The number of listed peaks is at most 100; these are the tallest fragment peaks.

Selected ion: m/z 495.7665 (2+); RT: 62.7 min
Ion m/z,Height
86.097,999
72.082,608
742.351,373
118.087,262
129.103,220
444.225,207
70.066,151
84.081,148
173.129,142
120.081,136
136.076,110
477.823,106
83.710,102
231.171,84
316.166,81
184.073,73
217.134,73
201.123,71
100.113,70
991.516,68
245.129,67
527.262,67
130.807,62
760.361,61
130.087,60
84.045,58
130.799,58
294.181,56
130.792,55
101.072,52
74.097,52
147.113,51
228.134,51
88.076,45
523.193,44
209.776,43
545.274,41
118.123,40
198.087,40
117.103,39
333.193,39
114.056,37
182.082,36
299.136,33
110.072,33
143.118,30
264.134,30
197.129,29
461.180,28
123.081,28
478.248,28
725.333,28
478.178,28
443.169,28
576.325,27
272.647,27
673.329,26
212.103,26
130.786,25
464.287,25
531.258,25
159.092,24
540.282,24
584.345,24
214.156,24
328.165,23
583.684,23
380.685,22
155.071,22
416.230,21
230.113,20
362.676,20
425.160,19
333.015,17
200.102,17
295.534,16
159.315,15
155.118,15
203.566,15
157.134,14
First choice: PFAQTQSLV (prob. 99%)
Theoretical neutral mass: 989.5182 Da
Precursor error: +0.3 ppm
Taxon: Bos taurus
Measured neutral mass: 989.518 Da
Ions assigned:
86.097 → imm. L/I
72.082 → imm. V
742.351 → b7-H2O+
118.087 → y1+
444.225 → b4+
70.066 → imm. P
173.129 → int(SL-CO)
120.081 → imm. F
231.171 → y2+
316.166 → b3+
217.134 → a2+
201.123 → int(SL)
245.129 → b2+
527.262 → b5-H2O+
760.361 → b7+
84.045 → imm. Q-NH3
101.072 → imm. Q
545.274 → b5+
673.329 → b6+
212.103 → int(QT-H2O)
416.230 → a4+
230.113 → int(QT)
200.102 → int(AQ)

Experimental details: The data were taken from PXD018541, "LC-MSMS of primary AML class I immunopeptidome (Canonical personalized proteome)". Source species: Homo sapiens. The study sought tumor-specific antigens for an anti-leukemia vaccine by deep profiling of MHC class I-presented peptides from primary acute myeloid leukemia samples of 19 patients. Immunopeptidomes were searched against personalized canonical proteomes derived from each patient's RNA sequencing. One patient sample was expanded as a xenograft tumor in immunodeficient mice. A protease was not used on the sample before the peptides were measured. Note that the instrument was Q Exactive HF.